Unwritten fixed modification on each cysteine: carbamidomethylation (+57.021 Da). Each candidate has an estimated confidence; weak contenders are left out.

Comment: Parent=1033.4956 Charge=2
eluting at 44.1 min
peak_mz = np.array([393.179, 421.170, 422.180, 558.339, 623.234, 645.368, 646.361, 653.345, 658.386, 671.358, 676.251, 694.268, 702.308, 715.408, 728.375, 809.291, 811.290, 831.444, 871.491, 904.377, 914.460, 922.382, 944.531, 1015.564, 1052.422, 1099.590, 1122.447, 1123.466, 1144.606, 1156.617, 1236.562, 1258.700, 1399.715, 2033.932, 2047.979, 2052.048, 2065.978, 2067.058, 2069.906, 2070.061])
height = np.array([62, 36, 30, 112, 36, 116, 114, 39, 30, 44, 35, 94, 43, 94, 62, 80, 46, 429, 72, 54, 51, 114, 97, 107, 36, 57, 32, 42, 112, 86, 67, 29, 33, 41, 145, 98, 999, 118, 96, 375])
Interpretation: AEGYSDADIEAIWSGNVLR
Chance of being right: 0.99
Molecular formula: C90H136N24O32 | Calculated monoisotopic mass: 2064.9752 Da | Precursor error: +0.7 ppm | Backbone bonds with an ion: 10 of 18 | Organism: Caulobacter vibrioides | Residues whose order the peaks leave open: A1-Y4, S5-D6, G15-R19
Ion assignments:
m/z 393.179: a4
m/z 421.170: b4
m/z 558.339: y5
m/z 623.234: b6
m/z 645.368: y6
m/z 676.251: b7-H2O
m/z 694.268: b7
m/z 809.291: b8
m/z 831.444: y7
m/z 904.377: b9-H2O
m/z 922.382: b9
m/z 944.531: y8
m/z 1015.564: y9
m/z 1122.447: b11
m/z 1144.606: y10
m/z 2065.978: precursor

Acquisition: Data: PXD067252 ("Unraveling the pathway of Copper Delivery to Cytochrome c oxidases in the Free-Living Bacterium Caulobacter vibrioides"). In terms of species, the sample is from Caulobacter vibrioides NA1000. Sample details: strain: NA1000; material: whole cells. Enzyme used for proteolysis: trypsin. The peptides were measured on timsTOF Pro.